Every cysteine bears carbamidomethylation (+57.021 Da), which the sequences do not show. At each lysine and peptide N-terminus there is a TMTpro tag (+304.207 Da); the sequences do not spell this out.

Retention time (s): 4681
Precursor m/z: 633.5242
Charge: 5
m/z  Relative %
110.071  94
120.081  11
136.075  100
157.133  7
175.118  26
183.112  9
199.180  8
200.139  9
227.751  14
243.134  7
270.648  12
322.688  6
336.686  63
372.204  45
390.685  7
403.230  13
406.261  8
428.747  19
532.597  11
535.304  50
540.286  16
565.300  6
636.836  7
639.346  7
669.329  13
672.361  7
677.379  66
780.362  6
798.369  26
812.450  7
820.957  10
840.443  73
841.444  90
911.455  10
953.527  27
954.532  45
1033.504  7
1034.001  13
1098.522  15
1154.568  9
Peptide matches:
1. TEHALLEGFNIRESTSYIEEHIDR, probability 0.99
Modifications: only the fixed ones | Precursor error: -1.9 ppm | Share of listed intensity explained: 57% | Taxon: Homo sapiens | Order not fixed by the main ion series: L6-E7, G8-Y17, I22-D23
What each peak is: [(110.071, "imm(H)"), (120.081, "imm(F)"), (136.075, "imm(Y)"), (175.118, "y1"), (243.134, "int. LE"), (270.648, "y4++"), (336.686, "b3++"), (372.204, "b4++"), (390.685, "y6-H2O++"), (403.230, "y3"), (406.261, "b1"), (428.747, "b5++"), (535.304, "b2"), (540.286, "y4"), (669.329, "y5"), (672.361, "b3"), (780.362, "y6-H2O"), (798.369, "y6"), (911.455, "y7"), (1033.504, "y17++"), (1034.001, "y17++ isotope"), (1154.568, "y19++")]

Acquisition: Source organism: Homo sapiens. Conditions of this sample: material: cells. The proteins underwent trypsin digestion. Frag. method: HCD.